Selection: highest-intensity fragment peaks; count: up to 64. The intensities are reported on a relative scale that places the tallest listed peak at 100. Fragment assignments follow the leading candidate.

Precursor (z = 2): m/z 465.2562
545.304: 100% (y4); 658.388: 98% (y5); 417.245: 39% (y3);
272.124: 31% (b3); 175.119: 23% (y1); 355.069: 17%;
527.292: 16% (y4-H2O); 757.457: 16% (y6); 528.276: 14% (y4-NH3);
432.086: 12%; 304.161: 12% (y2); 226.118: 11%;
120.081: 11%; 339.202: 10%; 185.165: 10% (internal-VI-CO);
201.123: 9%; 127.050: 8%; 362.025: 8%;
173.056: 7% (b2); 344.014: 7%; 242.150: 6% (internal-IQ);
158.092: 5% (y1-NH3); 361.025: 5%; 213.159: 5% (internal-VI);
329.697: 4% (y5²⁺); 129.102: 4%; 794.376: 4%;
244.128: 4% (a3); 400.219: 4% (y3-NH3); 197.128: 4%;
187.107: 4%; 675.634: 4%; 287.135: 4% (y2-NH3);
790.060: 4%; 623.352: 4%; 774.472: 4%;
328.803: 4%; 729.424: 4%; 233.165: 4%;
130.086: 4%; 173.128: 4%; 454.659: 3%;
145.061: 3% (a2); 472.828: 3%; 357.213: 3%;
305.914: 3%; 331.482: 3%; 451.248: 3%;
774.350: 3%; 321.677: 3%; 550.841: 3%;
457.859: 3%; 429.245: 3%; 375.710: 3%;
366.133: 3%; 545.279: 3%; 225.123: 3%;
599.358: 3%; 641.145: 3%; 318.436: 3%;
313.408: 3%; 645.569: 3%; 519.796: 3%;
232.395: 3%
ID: GDVIQLER
Posterior probability: 0.99
PTMs: none | Chemical formula: C39H68N12O14 | Precursor mass error: +0.1 ppm | Intensity explained: 65% | Backbone bonds with an ion: 6 of 7 | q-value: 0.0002 | Source protein: glutamate--tRNA ligase (CHLRE_11g467547v5, A8JF35) | Position in protein: 712-719 | Residues the ladder does not order: G1-D2

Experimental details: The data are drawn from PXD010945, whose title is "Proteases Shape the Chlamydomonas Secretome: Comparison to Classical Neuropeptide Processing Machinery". Sample species: Chlamydomonas reinhardtii. Sample details: material: soluble secretome of mating gametes; extract: SDS-PAGE gel slice, tryptic digest. Digestion enzyme: trypsin. Mass spectrometer used: Orbitrap Fusion.